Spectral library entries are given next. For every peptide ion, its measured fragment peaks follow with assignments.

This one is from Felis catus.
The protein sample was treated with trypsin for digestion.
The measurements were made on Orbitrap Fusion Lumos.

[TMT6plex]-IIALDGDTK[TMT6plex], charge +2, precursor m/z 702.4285
230.170 ... 100% intact tag
120.080 ... 82%
477.323 ... 80% y2
1061.600 ... 62% y8
343.253 ... 61% b1
649.370 ... 57% y4
1246.718 ... 55%
110.071 ... 52%
456.337 ... 42% b2
755.485 ... 40% b5
962.487 ... 40%
948.517 ... 40% y7
527.375 ... 38% b3
315.259 ... 37% a1
927.531 ... 35% b7
877.482 ... 28% y6
376.275 ... 26% y1
764.396 ... 25% y5
1075.570 ... 25%
1245.713 ... 23%
1212.629 ... 19%
746.414 ... 19%
562.294 ... 18%
191.117 ... 17%
640.457 ... 16% b4
1174.687 ... 16%
633.330 ... 15%
175.118 ... 15%
251.150 ... 13%
223.155 ... 13%
673.295 ... 12%
693.421 ... 12% precursor-H2O++
655.283 ... 12%
448.250 ... 11%
178.239 ... 10%
473.327 ... 10%
768.364 ... 10%
861.440 ... 10%
239.113 ... 9%
786.376 ... 9%
1228.703 ... 9%
176.159 ... 9%
597.302 ... 8%
219.112 ... 7%
188.159 ... 7%
455.187 ... 7%
474.238 ... 7%
933.440 ... 7%
1028.578 ... 7% b8
377.213 ... 7%
616.308 ... 7%
437.178 ... 6%
1046.592 ... 6%
629.267 ... 6%
930.513 ... 6% y7-H2O
259.140 ... 6%
733.433 ... 6%
964.477 ... 6%
248.180 ... 6%
276.166 ... 5%
338.181 ... 5%
592.350 ... 5% y3
606.818 ... 5%
684.351 ... 5%
158.092 ... 5%
136.075 ... 4%
425.214 ... 4%
489.358 ... 4%
459.312 ... 4% y2-H2O
175.156 ... 4%
336.129 ... 4%
402.216 ... 4%
945.462 ... 4%
572.245 ... 4%
680.416 ... 4%
787.531 ... 4%
612.466 ... 4% a4
1078.917 ... 4%
329.238 ... 4%
918.455 ... 4%
538.299 ... 4%
586.336 ... 4%
481.245 ... 4%
370.688 ... 4%
216.097 ... 4%
508.209 ... 4%
354.141 ... 3%
186.087 ... 3%
198.086 ... 3%
159.076 ... 3%
146.725 ... 3%
102.055 ... 3%
148.277 ... 3%
151.614 ... 3%
155.298 ... 3%
166.267 ... 2%
110.200 ... 2%
143.864 ... 2%
125.398 ... 2%
114.389 ... 2%
How sure: 99%

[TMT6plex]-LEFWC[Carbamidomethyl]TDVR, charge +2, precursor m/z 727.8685
274.187 ... 100% y2
1181.542 ... 65% b7
230.169 ... 43% intact tag
1297.597 ... 32%
376.275 ... 27%
120.080 ... 26% F immonium
689.346 ... 25%
472.295 ... 24% b2
619.362 ... 24% b3
175.118 ... 24% y1
1008.440 ... 20%
523.343 ... 20%
753.431 ... 20%
343.253 ... 19% b1
805.440 ... 16% b4
1068.480 ... 15%
852.407 ... 15%
330.180 ... 14%
136.075 ... 14%
1296.597 ... 14%
628.340 ... 13%
1112.477 ... 12% y8
178.237 ... 12%
939.441 ... 12%
315.258 ... 11% a1
159.091 ... 10% W immonium
983.434 ... 9% y7
233.164 ... 8%
110.071 ... 8%
652.384 ... 8%
550.226 ... 8%
261.159 ... 7%
348.191 ... 7%
248.180 ... 7%
1280.584 ... 6%
900.498 ... 6%
791.403 ... 6%
847.483 ... 6%
606.344 ... 6%
777.444 ... 6% a4
591.368 ... 6% a3
198.087 ... 5%
965.468 ... 5% b5
719.429 ... 5%
213.086 ... 5%
444.300 ... 5% a2
257.160 ... 5% y2-NH3
102.055 ... 5% E immonium
188.159 ... 5%
796.475 ... 5%
1225.560 ... 4%
158.091 ... 4% y1-NH3
133.043 ... 4% C(cam) immonium
1040.492 ... 4%
442.320 ... 4%
360.154 ... 4%
796.361 ... 4%
216.097 ... 4%
1109.560 ... 4%
733.442 ... 4%
921.432 ... 3%
574.322 ... 3%
801.430 ... 3%
231.112 ... 3%
329.238 ... 3%
120.085 ... 3%
938.446 ... 3%
175.156 ... 3%
226.082 ... 3%
836.364 ... 3% y6
678.373 ... 3%
1001.545 ... 3%
631.268 ... 3%
403.226 ... 3%
937.467 ... 3%
461.220 ... 3%
203.101 ... 3%
506.316 ... 3%
693.314 ... 3%
1163.533 ... 3% b7-H2O
975.478 ... 3%
215.138 ... 3%
185.092 ... 3%
503.283 ... 3%
307.143 ... 3%
979.499 ... 3%
730.395 ... 3%
429.174 ... 3%
372.184 ... 2% y3-NH3
221.127 ... 2%
418.428 ... 2%
556.437 ... 2%
617.780 ... 2%
732.894 ... 2%
162.667 ... 2%
187.107 ... 2%
550.269 ... 2%
358.223 ... 2%
170.185 ... 2%
170.092 ... 2%
How sure: 99%

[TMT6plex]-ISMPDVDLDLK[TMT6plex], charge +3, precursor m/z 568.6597
376.275 ... 100% y1
473.327 ... 76%
773.404 ... 69% b5
604.386 ... 59% y3
489.359 ... 57% y2
987.500 ... 54% b7
561.325 ... 47% b3
447.312 ... 40%
230.169 ... 38% intact tag
872.473 ... 36% b6
136.075 ... 26%
871.470 ... 25%
1020.554 ... 24%
529.317 ... 23%
430.286 ... 22% b2
664.349 ... 20%
777.432 ... 19%
687.385 ... 18%
201.122 ... 18%
800.470 ... 17%
343.253 ... 17% b1
120.080 ... 15%
683.418 ... 14%
490.322 ... 14%
213.086 ... 13%
669.375 ... 13%
110.071 ... 13%
643.404 ... 13%
427.181 ... 12% internal PDVD
565.280 ... 12%
572.395 ... 12%
813.463 ... 11%
812.459 ... 11%
642.402 ... 11%
718.466 ... 11%
717.469 ... 11% y4
832.497 ... 10% y5
782.461 ... 10%
416.233 ... 10%
229.117 ... 10%
726.441 ... 9%
560.396 ... 9%
175.118 ... 8%
636.354 ... 8%
475.343 ... 8%
472.324 ... 7%
626.395 ... 7%
377.238 ... 7%
600.354 ... 7%
237.167 ... 7%
725.434 ... 7%
456.338 ... 7%
533.333 ... 6% a3
102.055 ... 6%
700.452 ... 6%
839.526 ... 6%
315.259 ... 6% a1
772.472 ... 6%
791.427 ... 5%
586.415 ... 5%
458.279 ... 5%
183.112 ... 5%
414.290 ... 5%
184.096 ... 5%
881.564 ... 5%
488.354 ... 5%
524.412 ... 5%
391.732 ... 5%
314.203 ... 5%
197.128 ... 5%
601.387 ... 5%
104.053 ... 5% M immonium
613.356 ... 5%
612.354 ... 4%
230.077 ... 4%
919.534 ... 4%
540.371 ... 4%
412.274 ... 4% b2-H2O
586.370 ... 4% y3-H2O
757.445 ... 4%
169.133 ... 4%
543.369 ... 4%
436.741 ... 4%
375.273 ... 4%
890.513 ... 4%
1125.620 ... 4%
640.463 ... 4%
541.392 ... 4%
790.420 ... 4%
604.330 ... 4%
248.180 ... 4%
183.149 ... 4%
185.092 ... 4%
312.154 ... 4% internal PDV
732.445 ... 4%
918.535 ... 4%
536.769 ... 4%
527.375 ... 4%
433.295 ... 4%
1215.612 ... 4% b9
How sure: 99%

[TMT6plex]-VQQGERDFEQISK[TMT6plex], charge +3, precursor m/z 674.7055
933.487 ... 100%
643.387 ... 70%
230.169 ... 67% intact tag
932.483 ... 43%
463.306 ... 31% y2
653.362 ... 30%
847.438 ... 27% y12++
659.832 ... 23% b9++
886.499 ... 23%
723.860 ... 23% b10++
576.389 ... 21% y3
376.274 ... 20% y1
669.030 ... 19% precursor-NH3+++
1025.515 ... 19% b7-NH3
521.776 ... 17% b7++
783.409 ... 15% y11++
301.242 ... 15% a1
896.964 ... 14%
924.975 ... 12%
642.884 ... 12%
301.206 ... 12%
950.494 ... 12%
110.071 ... 11%
400.275 ... 11%
457.293 ... 11% b2
585.353 ... 11% b3
178.240 ... 10%
120.080 ... 10% F immonium
748.377 ... 10%
1191.574 ... 9%
464.261 ... 9% b6++
1301.628 ... 9% b9-NH3
1193.708 ... 9%
771.418 ... 9% b5
839.429 ... 9%
1211.599 ... 8%
924.477 ... 8%
248.180 ... 8%
257.138 ... 8%
175.118 ... 8%
833.494 ... 8% y5
647.372 ... 8%
173.148 ... 8%
832.922 ... 8%
704.445 ... 7% y4
561.360 ... 7%
384.184 ... 7%
329.237 ... 7% b1
473.268 ... 7%
642.375 ... 7% b4
780.401 ... 7% b11++
1212.072 ... 7%
877.848 ... 7%
658.346 ... 6%
396.416 ... 6%
224.974 ... 6%
412.164 ... 6%
416.232 ... 6%
542.251 ... 6%
330.999 ... 5%
195.536 ... 5%
254.587 ... 5%
253.244 ... 5%
233.091 ... 5%
169.373 ... 4%
157.436 ... 4%
123.612 ... 4%
138.439 ... 4%
123.459 ... 4%
102.937 ... 3%
104.297 ... 3%
How sure: 99%